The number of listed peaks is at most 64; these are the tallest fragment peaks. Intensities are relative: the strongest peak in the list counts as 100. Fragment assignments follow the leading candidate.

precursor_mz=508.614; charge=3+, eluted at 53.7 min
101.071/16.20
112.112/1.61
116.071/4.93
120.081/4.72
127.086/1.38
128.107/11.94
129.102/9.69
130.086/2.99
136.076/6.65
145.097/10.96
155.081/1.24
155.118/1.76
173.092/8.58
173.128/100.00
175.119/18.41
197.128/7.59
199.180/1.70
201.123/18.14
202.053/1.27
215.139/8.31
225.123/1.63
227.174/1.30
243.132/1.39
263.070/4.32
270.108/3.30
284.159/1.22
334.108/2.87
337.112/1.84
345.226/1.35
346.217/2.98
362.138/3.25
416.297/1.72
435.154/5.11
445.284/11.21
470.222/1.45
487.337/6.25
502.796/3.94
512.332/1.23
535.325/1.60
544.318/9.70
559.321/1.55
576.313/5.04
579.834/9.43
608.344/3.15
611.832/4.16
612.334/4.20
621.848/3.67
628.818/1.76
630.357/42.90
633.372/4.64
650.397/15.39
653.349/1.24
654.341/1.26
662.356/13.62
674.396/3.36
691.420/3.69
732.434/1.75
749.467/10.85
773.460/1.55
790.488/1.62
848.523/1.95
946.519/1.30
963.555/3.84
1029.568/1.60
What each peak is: {"y1+ +R": 175.119, "y3+ +LK": 416.297, "y4+ +A": 487.337, "y5+ +Y": 650.397, "y6+ +V": 749.467, "y7+ +V": 848.523, "y8+ +D": 963.555, "y9++ +M[Carbamidomethyl]": 576.313, "y10++ +A": 611.832, "y11++ +T": 662.356, "b2+ +TV": 201.123, "y5-NH3+": 633.372, "y6-NH3+": 732.434, "y11-H2O++": 653.349, "b3-H2O+": 284.159, "a2+": 173.128, "internal-TA-CO": 145.097, "internal-TA-H2O": 155.081, "internal-TA": 173.092, "immonium Y": 136.076, "y10++ 13C": 612.334}
Sequence: TVTAM[Carbamidomethyl]DVVYALKR
Chance of being right: 65%
Other possibilities: TVTAMD[Carbamidomethyl]VVYALKR [10%]
Same sequence; the site is what is uncertain.
Precursor neutral mass: 1522.820 Da

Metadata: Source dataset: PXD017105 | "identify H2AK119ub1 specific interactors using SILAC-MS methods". Organism(s): Homo sapiens. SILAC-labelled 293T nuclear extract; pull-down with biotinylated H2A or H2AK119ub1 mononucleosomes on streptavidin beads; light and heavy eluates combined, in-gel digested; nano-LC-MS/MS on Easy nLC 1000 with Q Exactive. Sample details: strain: HEK293T; material: nuclear extract pull-down; extract: mononucleosome pull-down, in-gel digest; bait: H2AK119ub1 mononucleosome and unmodified H2A mononucleosome mixed. Enzyme used for proteolysis: trypsin. Note that the data were acquired on Q Exactive with HCD fragmentation.